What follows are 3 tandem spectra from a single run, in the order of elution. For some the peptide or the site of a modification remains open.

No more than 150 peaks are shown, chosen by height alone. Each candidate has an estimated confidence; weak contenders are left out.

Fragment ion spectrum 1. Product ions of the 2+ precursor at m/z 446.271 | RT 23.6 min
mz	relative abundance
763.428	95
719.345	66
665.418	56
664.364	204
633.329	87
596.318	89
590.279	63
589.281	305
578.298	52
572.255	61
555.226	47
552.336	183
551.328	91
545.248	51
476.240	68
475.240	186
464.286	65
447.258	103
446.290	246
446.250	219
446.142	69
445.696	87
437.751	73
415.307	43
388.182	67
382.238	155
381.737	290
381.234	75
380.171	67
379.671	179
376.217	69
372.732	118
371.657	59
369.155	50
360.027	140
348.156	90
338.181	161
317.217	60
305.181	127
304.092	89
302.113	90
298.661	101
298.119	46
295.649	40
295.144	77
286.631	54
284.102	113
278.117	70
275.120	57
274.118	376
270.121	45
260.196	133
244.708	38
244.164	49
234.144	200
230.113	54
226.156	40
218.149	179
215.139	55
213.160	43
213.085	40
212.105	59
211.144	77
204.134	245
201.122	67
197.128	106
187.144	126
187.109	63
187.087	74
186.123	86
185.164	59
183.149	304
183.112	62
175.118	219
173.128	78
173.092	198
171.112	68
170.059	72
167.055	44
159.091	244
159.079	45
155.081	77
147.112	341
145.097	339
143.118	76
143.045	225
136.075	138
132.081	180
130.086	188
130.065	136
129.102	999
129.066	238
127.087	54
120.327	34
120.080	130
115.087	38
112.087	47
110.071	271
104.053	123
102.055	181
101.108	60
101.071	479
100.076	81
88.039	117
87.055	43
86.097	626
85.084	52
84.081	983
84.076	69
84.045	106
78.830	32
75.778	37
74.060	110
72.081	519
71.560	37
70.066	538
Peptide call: KVAEFIGK
Est. probability: 90%
Fragment annotation:
m/z 72.081: imm V
m/z 84.045: imm E-H2O
m/z 84.081: imm K-NH3
m/z 85.084: imm K-NH3 13C
m/z 86.097: imm L/I
m/z 101.108: a1
m/z 102.055: imm E
m/z 120.080: imm F
m/z 129.102: y1-H2O
m/z 130.086: y1-NH3
m/z 147.112: y1
m/z 186.123: y2-H2O
m/z 187.109: y2-NH3
m/z 204.134: y2
m/z 211.144: b2-NH3
m/z 317.217: y3
m/z 437.751: prec-NH3(2+)
m/z 464.286: y4
m/z 664.364: y6
m/z 763.428: y7

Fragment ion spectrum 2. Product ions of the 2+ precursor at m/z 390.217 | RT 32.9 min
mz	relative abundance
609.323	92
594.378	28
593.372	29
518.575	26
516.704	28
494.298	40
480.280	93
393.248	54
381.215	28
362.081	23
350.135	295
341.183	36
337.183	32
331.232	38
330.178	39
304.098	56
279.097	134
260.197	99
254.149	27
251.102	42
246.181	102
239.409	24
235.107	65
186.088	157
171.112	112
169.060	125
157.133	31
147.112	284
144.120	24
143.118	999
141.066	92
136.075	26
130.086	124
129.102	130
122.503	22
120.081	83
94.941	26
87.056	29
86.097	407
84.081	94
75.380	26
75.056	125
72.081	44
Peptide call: GIDYAIK
Est. probability: 90%
Fragment annotation:
m/z 84.081: imm K-NH3
m/z 86.097: imm L/I
m/z 129.102: y1-H2O
m/z 130.086: y1-NH3
m/z 136.075: imm Y
m/z 143.118: a2
m/z 144.120: a2 13C
m/z 147.112: y1
m/z 171.112: b2
m/z 235.107: internal YA
m/z 251.102: internal DY-CO
m/z 260.197: y2
m/z 279.097: internal DY
m/z 331.232: y3
m/z 350.135: internal DYA
m/z 381.215: prec-H2O(2+)
m/z 494.298: y4
m/z 609.323: y5

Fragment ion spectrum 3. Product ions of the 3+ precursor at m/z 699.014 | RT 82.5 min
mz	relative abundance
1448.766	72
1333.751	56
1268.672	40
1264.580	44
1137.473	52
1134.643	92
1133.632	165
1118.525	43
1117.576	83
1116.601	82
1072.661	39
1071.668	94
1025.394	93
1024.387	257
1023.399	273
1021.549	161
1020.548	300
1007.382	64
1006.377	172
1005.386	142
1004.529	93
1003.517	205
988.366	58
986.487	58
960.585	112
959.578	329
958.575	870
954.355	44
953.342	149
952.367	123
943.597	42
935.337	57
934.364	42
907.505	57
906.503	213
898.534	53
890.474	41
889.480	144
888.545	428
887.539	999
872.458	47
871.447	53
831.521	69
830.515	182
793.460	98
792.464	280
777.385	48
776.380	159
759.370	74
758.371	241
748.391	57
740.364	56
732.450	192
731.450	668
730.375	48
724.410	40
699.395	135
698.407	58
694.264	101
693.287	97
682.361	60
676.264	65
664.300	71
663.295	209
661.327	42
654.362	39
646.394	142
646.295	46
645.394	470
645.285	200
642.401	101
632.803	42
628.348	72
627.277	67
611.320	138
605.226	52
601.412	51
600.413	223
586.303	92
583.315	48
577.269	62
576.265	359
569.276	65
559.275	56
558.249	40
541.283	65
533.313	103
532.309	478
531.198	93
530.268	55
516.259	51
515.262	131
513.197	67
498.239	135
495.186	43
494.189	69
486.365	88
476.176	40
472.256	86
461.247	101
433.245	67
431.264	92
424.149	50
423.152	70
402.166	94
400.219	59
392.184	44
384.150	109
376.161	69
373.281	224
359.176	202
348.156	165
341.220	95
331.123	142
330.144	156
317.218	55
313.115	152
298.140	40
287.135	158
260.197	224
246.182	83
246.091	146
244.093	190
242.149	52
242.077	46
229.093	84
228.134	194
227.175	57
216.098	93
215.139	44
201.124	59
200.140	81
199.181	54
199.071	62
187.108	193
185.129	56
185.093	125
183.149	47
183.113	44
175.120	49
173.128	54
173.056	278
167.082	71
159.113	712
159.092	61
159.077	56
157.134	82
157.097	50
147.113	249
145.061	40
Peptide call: no confident match
Several fragments fit a peptide of similar m/z: DGASAQYGSDAIAGVMNIILK (3+, m/z 698.69): y1 147.113, b2 173.056, b3 244.093, y2 260.197, b4 331.123, y3 373.281, y4 486.365, b7 693.287, y6 731.450, y7 830.515, y8 887.539, b10 952.367, y9 958.575, b11 1023.399

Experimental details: Material from Maribacter sp. MAR_2009_72 was analysed. Sample conditions: strain: MAR_2009_72 (DSM 29384); material: cells; medium: HaHa_100V with 0.3 g/L casamino acids; treatment: galactose; dose: 2 g/L; time: harvest at OD600 0.25. The proteins underwent trypsin digestion. MS instrument: Q Exactive HF | fragmentation: HCD.